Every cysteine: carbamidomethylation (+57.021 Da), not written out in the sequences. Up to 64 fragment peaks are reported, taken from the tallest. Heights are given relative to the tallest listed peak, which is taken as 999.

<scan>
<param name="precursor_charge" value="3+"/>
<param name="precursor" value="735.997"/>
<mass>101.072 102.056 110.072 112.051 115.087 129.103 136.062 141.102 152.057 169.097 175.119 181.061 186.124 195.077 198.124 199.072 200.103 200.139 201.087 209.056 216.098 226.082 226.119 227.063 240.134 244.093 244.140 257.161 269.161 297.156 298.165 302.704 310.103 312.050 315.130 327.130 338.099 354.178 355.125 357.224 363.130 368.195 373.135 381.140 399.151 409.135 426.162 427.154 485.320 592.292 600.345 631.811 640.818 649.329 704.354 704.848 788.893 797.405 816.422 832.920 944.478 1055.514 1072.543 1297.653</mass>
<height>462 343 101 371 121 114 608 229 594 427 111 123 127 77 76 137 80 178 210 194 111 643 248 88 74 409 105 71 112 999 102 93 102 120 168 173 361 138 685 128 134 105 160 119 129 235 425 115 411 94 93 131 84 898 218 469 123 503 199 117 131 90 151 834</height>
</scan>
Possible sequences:
1) ENEAAPAQPQQQSEDKIS(+79.97)R: 99%
Modifications: phosphorylation on S18; Molecular formula: C86H141N28O38P; Backbone bonds with an ion: 3 of 18; Species: Neurospora crassa; Stretches of unproven order: E1-N2, A4-S18
Peak assignments: 175.119 is y1, 244.093 is b2, 373.135 is b3, 244.140 is y2-H3PO4, 357.224 is y3-H3PO4, 485.320 is y4-H3PO4, 600.345 is y5-H3PO4, 816.422 is y7-H3PO4, 944.478 is y8-H3PO4, 1072.543 is y9-H3PO4, 1297.653 is y11-H3PO4, 649.329 is y11-H3PO4++, 797.405 is y14-H3PO4++, 832.920 is y15-H3PO4++, 226.082 is b2-H2O, 227.063 is b2-NH3, 355.125 is b3-H2O, 426.162 is b4-H2O, 427.154 is b4-NH3, 102.056 is a1, 216.098 is a2, 141.102 is internal AP-CO, 169.097 is internal AP, 198.124 is internal QP-CO, 200.103 is internal AQ, 201.087 is internal EA, 226.119 is internal QP, 240.134 is internal AAP, 297.156 is internal PAQ, 315.130 is internal NEA, 354.178 is internal QPQ, 368.195 is internal APAQ, 101.072 is Q immonium

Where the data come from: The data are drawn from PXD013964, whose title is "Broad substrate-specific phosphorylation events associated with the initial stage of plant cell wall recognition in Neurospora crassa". The sample was taken from Neurospora crassa. Recorded for this sample: strain: FGSC 2489; genotype: wild type; medium: Vogel's salts, pre-grown on 2% sucrose; treatment: glucomannodextrins; dose: 2 mM; time: 2 minute; extract: IMAC phosphopeptide enrichment. Digested with trypsin. Source instrument: Q Exactive.